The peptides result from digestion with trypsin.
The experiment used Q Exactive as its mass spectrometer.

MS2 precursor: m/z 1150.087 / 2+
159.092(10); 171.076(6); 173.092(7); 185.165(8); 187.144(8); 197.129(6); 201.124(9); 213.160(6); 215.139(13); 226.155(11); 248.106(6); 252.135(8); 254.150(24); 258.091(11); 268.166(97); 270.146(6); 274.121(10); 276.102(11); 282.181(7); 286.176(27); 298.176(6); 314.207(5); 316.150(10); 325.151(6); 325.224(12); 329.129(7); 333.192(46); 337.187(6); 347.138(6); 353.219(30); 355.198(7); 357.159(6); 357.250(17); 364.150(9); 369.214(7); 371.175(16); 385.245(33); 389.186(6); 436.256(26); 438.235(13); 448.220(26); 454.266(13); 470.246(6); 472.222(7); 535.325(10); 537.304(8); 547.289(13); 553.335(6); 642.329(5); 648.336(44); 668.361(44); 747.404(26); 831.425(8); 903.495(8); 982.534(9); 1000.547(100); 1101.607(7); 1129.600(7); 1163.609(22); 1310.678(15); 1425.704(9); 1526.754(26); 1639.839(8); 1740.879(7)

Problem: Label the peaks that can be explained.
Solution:
y(2) +WK: 333.192
y(3) +D: 448.220
y(4) +V: 547.289
y(5) +T: 648.336
y(6) +V: 747.404
y(8) +GV: 903.495
y(9) +P: 1000.547
y(10) +Y: 1163.609
y(11) +F: 1310.678
y(12) +D: 1425.704
y(13) +T: 1526.754
y(14) +I: 1639.839
y(15) +T: 1740.879
b(2) +AT: 173.092
b(3) +L: 286.176
b(4) +V: 385.245
y(9)-18: 982.534
b(3)-18: 268.166
b(6)-18: 642.329
a(4): 357.250
internal LV-28: 185.165
internal TL-28: 187.144
internal TL-18: 197.129
internal VT: 201.124
internal LV: 213.160
internal TL: 215.139
internal C(+71.04)T-28: 248.106
internal PGV: 254.150
internal C(+71.04)T-18: 258.091
internal VC(+71.04): 274.121
internal C(+71.04)T: 276.102
internal TLV: 314.207
internal TVD: 316.150
internal PGVV: 353.219
internal TDF: 364.150
internal C(+71.04)TI-18: 371.175
internal C(+71.04)TI: 389.186
internal PGVVT: 454.266
internal PGVVTV: 553.335
imm W: 159.092

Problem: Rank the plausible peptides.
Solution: ATLVC(+71.04)TITDFYPGVVTVDWK
Assignment confidence: 90%

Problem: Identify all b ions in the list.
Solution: b2, b3 and b4.